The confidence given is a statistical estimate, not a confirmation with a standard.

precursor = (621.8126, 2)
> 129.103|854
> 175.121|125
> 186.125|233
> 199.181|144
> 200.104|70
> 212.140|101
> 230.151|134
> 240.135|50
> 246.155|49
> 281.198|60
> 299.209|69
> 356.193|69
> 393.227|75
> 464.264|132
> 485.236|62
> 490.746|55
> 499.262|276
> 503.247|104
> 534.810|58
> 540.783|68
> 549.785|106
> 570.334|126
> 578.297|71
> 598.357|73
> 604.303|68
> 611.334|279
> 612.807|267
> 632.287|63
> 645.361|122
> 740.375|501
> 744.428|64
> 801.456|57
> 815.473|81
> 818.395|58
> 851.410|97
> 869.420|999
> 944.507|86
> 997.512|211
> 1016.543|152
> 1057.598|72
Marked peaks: 175.121 = y1 | 246.155 = y2 | 393.227 = y3 | 464.264 = y4 | 611.334 = y5 | 740.375 = y6 | 869.420 = y7 | 997.512 = y8 | 499.262 = y8^2 | 549.785 = y9^2 | 578.297 = y10^2 | 503.247 = b5 | 632.287 = b6 | 851.410 = y7-H2O | 490.746 = y8-NH3^2 | 540.783 = y9-H2O^2 | 356.193 = b4-H2O | 485.236 = b5-H2O | 612.807 = parent-H2O^2 | 212.140 = internal TK-H2O | 230.151 = internal TK
Best candidate: SGTKEEFAFAR [99%]
Modifications: none
Molecular formula: C55H83N15O18
Share of listed intensity explained: 61%
Cleavages seen: 10 of 10
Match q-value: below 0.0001
Source protein: Agmatinase (DEACI_0579, A0A8S0X3B3)
Protein positions: 178-188
Protein's organism: Acididesulfobacillus acetoxydans
Neutral mass: 1241.611 Da
Order not fixed by the main ion series: none
Looks chimeric with: GKIEAVGGKVEVG [z=2] - 186.125 = b2 | 299.209 = b3 | 598.357 = b6 | 645.361 = y7 | 744.428 = y8 | 944.507 = y10 | 1057.598 = y11

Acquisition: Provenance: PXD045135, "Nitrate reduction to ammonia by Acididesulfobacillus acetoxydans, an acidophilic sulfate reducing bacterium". The sample under study is from Acididesulfobacillus acetoxydans. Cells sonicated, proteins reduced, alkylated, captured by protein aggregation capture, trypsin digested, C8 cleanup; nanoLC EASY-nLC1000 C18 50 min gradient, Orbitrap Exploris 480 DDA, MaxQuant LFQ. Sample details: strain: DSM 29876; material: cells; medium: anoxic basal medium with glycerol and yeast extract; time: mid-exponential phase; treatment: nitrate as electron acceptor (20 mM nitrate). Proteolysis was carried out with trypsin. The mass spectrometer used was Orbitrap Exploris 480, with HCD as the fragmentation method.